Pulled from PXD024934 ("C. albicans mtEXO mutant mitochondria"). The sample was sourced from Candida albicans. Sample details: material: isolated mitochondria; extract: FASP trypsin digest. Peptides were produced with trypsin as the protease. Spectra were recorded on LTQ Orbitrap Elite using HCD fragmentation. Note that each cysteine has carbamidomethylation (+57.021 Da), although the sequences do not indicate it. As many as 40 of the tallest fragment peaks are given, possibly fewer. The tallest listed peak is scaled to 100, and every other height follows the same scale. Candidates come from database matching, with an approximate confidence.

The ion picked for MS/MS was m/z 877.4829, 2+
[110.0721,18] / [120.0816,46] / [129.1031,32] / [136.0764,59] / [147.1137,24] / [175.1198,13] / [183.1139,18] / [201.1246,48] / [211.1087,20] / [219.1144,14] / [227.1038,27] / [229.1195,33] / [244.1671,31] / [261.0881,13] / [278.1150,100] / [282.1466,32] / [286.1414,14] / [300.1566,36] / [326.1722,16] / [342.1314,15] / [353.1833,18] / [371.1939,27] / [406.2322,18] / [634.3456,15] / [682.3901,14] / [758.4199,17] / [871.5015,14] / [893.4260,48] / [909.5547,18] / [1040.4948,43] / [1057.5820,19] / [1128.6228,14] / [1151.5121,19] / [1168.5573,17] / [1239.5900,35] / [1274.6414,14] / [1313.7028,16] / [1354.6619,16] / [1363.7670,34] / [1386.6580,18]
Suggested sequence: YNIPDEIALQVITHK 0.90
Chemical formula: C80H128N20O24; Calculated mass: 1752.9410 Da; Precursor error: +5.8 ppm; Share of listed intensity explained: 33%; Backbone bonds with an ion: 4 of 14; From protein: Mitochondrial 54S ribosomal protein YmL15 (CAALFM_C112610WA, Q59M32); Residues: 69-83; Organism: Candida albicans; Observed mass: 1752.951 Da; Residues the ladder does not order: Y1-N2, P4-I7, A8-H14
Fragment assignments: 110.0721 = imm H | 129.1031 = y(1)-H2O+ | 136.0764 = imm Y | 147.1137 = y(1)+ | 261.0881 = b(2)-NH3+ | 278.1150 = b(2)+ | 326.1722 = int. IPD | 342.1314 = int. PDE | 682.3901 = y(12)++ | 909.5547 = y(8)+ | 1363.7670 = y(12)+